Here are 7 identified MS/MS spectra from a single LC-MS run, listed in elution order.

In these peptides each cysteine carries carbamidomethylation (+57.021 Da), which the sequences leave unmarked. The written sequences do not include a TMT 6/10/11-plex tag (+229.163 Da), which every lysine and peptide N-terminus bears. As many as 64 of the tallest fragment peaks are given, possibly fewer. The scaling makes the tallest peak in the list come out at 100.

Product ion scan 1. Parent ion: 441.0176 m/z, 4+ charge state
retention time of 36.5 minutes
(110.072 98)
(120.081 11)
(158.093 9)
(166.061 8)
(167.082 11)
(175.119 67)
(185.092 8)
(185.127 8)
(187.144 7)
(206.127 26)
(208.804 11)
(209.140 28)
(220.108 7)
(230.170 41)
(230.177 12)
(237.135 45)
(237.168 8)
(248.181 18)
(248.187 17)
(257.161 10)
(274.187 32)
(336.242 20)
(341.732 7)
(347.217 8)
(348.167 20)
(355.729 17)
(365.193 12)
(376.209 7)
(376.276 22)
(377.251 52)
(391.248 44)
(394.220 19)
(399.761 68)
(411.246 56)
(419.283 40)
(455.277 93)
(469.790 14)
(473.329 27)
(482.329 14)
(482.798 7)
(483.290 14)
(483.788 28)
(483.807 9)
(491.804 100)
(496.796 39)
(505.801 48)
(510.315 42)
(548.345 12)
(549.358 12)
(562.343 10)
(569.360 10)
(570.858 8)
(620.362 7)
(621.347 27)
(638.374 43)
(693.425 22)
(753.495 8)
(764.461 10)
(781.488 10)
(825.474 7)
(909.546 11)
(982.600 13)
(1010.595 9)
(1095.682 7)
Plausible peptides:
1. LRPGGAQTLQVHVR 0.99
Theoretical neutral mass: 1760.0372 Da | From protein: Integrin beta-6 (ITGB6, P18564) | Position in protein: 113-126 | Order not fixed by the main ion series: L1-G5
Annotation: 110.072: H immonium | 158.093: y1-NH3 | 175.119: y1 | 206.127: y3 2+ | 209.140: internal-VH-CO | 230.170: whole tag | 237.135: internal-VH | 257.161: y2-NH3 | 274.187: y2 | 347.217: b5-NH3 2+ | 355.729: b5 2+ | 365.193: internal-QVH | 391.248: b6 2+ | 394.220: y3-NH3 | 411.246: y3 | 455.277: b7 2+ | 482.329: b2-NH3 | 496.796: b8-H2O 2+ | 505.801: b8 2+ | 510.315: y4 | 562.343: b9 2+ | 621.347: y5-NH3 | 638.374: y5 | 693.425: b5-NH3 | 753.495: a6 | 764.461: b6-NH3 | 781.488: b6 | 909.546: b7 | 982.600: a8 | 1010.595: b8

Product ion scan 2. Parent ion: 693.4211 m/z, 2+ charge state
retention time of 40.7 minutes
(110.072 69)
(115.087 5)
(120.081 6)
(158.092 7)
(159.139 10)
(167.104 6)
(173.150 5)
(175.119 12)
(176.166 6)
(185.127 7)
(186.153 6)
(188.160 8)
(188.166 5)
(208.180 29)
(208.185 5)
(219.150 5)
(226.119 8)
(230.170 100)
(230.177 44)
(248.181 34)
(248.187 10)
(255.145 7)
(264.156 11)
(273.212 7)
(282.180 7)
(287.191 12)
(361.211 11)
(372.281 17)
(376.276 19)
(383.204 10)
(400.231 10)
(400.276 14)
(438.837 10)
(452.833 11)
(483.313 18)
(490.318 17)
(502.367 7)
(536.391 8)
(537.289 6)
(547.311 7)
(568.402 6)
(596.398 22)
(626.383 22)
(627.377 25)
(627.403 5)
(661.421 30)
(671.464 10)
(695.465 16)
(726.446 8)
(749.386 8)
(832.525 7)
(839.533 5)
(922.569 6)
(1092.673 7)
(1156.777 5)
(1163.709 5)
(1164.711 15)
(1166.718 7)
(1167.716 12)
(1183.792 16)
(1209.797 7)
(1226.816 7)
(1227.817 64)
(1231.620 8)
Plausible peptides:
1. GLM[Oxidation]LVHNK 0.99
Theoretical neutral mass: 1384.8266 Da | From protein: Glucosamine-6-phosphate deaminase 1 (GNPDA1, P46926) | Position in protein: 257-264 | Order not fixed by the main ion series: none
Annotation: 110.072: H immonium | 230.170: whole tag | 287.191: b1 | 372.281: a2 | 376.276: y1 | 400.276: b2 | 483.313: b3-CH4SO | 490.318: y2 | 547.311: b3 | 596.398: b4-CH4SO | 627.377: y3 | 661.421: precursor-CH4SO 2+ | 695.465: b5-CH4SO | 726.446: y4 | 832.525: b6-CH4SO | 839.533: y5 | 922.569: y6-CH4SO

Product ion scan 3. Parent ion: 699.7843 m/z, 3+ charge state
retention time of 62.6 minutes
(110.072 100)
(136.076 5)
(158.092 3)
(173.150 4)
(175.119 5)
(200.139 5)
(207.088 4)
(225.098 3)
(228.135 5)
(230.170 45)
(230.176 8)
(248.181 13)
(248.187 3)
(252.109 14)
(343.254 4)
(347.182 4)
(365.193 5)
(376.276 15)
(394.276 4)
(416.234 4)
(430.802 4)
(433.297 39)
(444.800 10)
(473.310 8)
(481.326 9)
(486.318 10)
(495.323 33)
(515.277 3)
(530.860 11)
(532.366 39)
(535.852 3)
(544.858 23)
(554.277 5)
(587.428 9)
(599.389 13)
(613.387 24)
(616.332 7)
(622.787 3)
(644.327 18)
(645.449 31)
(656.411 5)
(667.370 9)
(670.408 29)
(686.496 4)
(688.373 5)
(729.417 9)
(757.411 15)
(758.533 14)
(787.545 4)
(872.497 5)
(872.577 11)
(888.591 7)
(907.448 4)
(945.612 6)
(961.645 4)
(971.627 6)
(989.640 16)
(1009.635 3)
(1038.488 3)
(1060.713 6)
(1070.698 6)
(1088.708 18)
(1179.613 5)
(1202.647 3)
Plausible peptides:
1. KVTTTVHNIIVGK 0.99
Theoretical neutral mass: 2096.3290 Da | From protein: Oxysterol-binding protein 1 (OSBP, P22059) | Position in protein: 577-589 | Order not fixed by the main ion series: none
Annotation: 110.072: H immonium | 200.139: internal-NI-CO | 228.135: internal-NI | 230.170: whole tag | 252.109: internal-HN | 365.193: internal-HNI | 376.276: y1 | 394.276: b3 2+ | 433.297: y2 | 444.800: b4 2+ | 486.318: b5-H2O 2+ | 495.323: b5 2+ | 532.366: y3 | 535.852: b6-H2O 2+ | 544.858: b6 2+ | 587.428: b1 | 613.387: b7 2+ | 645.449: y4 | 670.408: b8 2+ | 686.496: b2 | 758.533: y5 | 787.545: b3 | 872.577: y6 | 888.591: b4 | 961.645: a5 | 971.627: b5-H2O | 989.640: b5 | 1009.635: y7 | 1060.713: a6 | 1070.698: b6-H2O | 1088.708: b6

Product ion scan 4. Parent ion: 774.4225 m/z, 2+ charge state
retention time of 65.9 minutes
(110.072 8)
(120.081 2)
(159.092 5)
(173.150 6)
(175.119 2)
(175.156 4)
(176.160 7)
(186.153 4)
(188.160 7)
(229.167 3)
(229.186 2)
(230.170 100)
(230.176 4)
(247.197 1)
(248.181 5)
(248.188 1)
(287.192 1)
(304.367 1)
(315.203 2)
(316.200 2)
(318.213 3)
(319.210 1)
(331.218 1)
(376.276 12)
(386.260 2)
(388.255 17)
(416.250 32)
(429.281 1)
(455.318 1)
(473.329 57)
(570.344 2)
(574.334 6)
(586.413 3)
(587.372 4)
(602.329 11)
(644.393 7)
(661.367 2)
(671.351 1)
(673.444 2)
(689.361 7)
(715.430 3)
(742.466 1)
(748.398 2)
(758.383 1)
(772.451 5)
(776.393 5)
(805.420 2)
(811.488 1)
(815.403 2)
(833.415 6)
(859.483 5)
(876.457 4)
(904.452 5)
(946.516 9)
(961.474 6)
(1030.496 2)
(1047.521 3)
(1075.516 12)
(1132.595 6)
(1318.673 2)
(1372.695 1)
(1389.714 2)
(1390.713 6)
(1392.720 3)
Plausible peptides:
1. WWSSGAGNPK 0.99
Theoretical neutral mass: 1546.8298 Da | From protein: Acyl-CoA dehydrogenase family member 11 (ACAD11, Q709F0) | Position in protein: 537-546 | Order not fixed by the main ion series: none
Annotation: 159.092: W immonium | 230.170: whole tag | 376.276: y1 | 388.255: a1 | 416.250: b1 | 455.318: y2-H2O | 473.329: y2 | 570.344: y3-NH3 | 574.334: a2 | 587.372: y3 | 602.329: b2 | 644.393: y4 | 661.367: a3 | 671.351: b3-H2O | 689.361: b3 | 715.430: y5 | 748.398: a4 | 758.383: b4-H2O | 772.451: y6 | 776.393: b4 | 805.420: a5 | 815.403: b5-H2O | 833.415: b5 | 859.483: y7 | 876.457: a6 | 904.452: b6 | 946.516: y8 | 961.474: b7 | 1047.521: a8 | 1075.516: b8 | 1132.595: y9

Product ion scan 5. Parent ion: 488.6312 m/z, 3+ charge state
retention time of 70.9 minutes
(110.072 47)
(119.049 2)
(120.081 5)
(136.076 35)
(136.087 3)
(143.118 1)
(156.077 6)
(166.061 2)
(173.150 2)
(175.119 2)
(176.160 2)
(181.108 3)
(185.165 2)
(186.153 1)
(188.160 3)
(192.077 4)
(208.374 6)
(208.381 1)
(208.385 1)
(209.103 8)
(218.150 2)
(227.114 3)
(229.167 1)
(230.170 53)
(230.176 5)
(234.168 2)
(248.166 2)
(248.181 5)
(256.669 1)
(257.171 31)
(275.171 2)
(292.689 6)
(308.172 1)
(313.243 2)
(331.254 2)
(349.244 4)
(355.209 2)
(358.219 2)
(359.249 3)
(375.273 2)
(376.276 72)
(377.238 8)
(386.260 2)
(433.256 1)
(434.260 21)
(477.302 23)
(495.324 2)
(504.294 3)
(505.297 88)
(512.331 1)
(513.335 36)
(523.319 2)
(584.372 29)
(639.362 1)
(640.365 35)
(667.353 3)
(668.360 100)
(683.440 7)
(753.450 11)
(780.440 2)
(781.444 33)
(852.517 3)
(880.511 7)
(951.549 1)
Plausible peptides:
1. FGAYLVAHK 0.99
Theoretical neutral mass: 1462.8702 Da | From protein: ATP-dependent translocase ABCB1 (ABCB1, P08183) | Position in protein: 959-967 | Order not fixed by the main ion series: none
Annotation: 110.072: H immonium | 120.081: F immonium | 136.076: Y immonium | 181.108: internal-AH-CO | 209.103: internal-AH | 230.170: whole tag | 257.171: y2 2+ | 292.689: y3 2+ | 308.172: internal-VAH | 349.244: a1 | 359.249: y1-NH3 | 376.276: y1 | 377.238: b1 | 434.260: b2 | 477.302: a3 | 495.324: y2-H2O | 505.297: b3 | 513.335: y2 | 584.372: y3 | 640.365: a4 | 668.360: b4 | 683.440: y4 | 753.450: a5 | 781.444: b5 | 852.517: a6 | 880.511: b6 | 951.549: b7

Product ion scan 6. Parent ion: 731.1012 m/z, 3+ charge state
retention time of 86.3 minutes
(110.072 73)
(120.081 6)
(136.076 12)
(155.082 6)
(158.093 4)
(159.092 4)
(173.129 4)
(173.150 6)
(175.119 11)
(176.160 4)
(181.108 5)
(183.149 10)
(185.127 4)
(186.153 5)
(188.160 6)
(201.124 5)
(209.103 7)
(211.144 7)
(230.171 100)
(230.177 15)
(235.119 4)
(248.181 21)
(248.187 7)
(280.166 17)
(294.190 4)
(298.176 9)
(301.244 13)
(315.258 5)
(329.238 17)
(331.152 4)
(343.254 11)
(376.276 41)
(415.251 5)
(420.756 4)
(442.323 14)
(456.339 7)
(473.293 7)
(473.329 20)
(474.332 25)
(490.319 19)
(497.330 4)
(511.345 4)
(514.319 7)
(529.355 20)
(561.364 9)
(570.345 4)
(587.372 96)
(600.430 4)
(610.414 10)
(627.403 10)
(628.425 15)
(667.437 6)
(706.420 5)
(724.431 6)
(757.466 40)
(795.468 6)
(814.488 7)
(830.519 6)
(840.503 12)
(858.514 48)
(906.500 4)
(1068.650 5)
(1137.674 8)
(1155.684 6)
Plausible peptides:
1. VLSVETPLSIQAHPNK 0.99
Theoretical neutral mass: 2190.2778 Da | From protein: Mannose-6-phosphate isomerase (MPI, P34949) | Position in protein: 100-115 | Order not fixed by the main ion series: P7-L8, I10-Q11
Annotation: 110.072: H immonium | 173.129: internal-LS-CO | 181.108: internal-AH-CO | 183.149: internal-PL-CO | 201.124: internal-LS | 209.103: internal-AH | 211.144: internal-PL | 230.171: whole tag | 235.119: internal-HP | 280.166: internal-PLS-H2O | 294.190: y3 2+ | 298.176: internal-PLS | 301.244: a1 | 329.238: b1 | 376.276: y1 | 442.323: b2 | 473.293: y2-NH3 | 490.319: y2 | 511.345: b3-H2O | 529.355: b3 | 570.345: y3-NH3 | 587.372: y3 | 600.430: a4 | 610.414: b4-H2O | 628.425: b4 | 706.420: y4-H2O | 724.431: y4 | 757.466: b5 | 795.468: y5 | 830.519: a6 | 840.503: b6-H2O | 858.514: b6 | 906.500: y6-NH3 | 1068.650: b8 | 1137.674: b9-H2O | 1155.684: b9

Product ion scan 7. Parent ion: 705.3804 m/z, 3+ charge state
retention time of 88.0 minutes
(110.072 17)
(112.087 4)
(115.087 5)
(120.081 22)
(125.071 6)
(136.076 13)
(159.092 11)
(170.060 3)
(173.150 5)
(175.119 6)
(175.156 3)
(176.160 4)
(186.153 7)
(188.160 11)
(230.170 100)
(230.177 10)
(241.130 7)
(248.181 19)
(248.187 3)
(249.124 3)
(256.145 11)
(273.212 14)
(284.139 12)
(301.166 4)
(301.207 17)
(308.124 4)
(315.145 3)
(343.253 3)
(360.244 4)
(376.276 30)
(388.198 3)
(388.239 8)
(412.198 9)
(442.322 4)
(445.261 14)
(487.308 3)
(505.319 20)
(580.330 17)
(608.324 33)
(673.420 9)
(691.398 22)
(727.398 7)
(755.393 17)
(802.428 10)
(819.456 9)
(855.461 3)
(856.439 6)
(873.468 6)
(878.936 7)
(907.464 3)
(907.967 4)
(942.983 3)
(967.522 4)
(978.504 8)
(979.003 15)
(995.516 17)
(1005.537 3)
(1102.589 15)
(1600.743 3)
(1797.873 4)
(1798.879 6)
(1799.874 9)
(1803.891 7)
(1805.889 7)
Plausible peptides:
1. ASGYFTRPWQWEK 0.99
Theoretical neutral mass: 2113.1151 Da | From protein: Serine hydrolase RBBP9 (RBBP9, O75884) | Position in protein: 110-122 | Order not fixed by the main ion series: none
Annotation: 112.087: R-NH3 immonium | 120.081: F immonium | 136.076: Y immonium | 159.092: W immonium | 230.170: whole tag | 249.124: internal-FT | 256.145: internal-PW-CO | 273.212: a1 | 284.139: internal-PW | 301.207: b1 | 308.124: internal-SGY | 315.145: internal-WQ | 360.244: a2 | 376.276: y1 | 388.239: b2 | 412.198: internal-PWQ | 445.261: b3 | 487.308: y2-H2O | 505.319: y2 | 580.330: a4 | 608.324: b4 | 691.398: y3 | 727.398: a5 | 755.393: b5 | 802.428: y4-NH3 | 819.456: y4 | 856.439: b6 | 907.464: y12 2+ | 907.967: y12 2+ isotope | 995.516: b7-NH3 | 1005.537: y5 | 1102.589: y6

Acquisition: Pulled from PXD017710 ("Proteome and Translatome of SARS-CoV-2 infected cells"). Organism of origin: Homo sapiens. Sample conditions: run type: fraction series; material: cells; fraction: 8. Proteolysis was carried out with trypsin. Note that the data were acquired on Q Exactive HF with HCD fragmentation.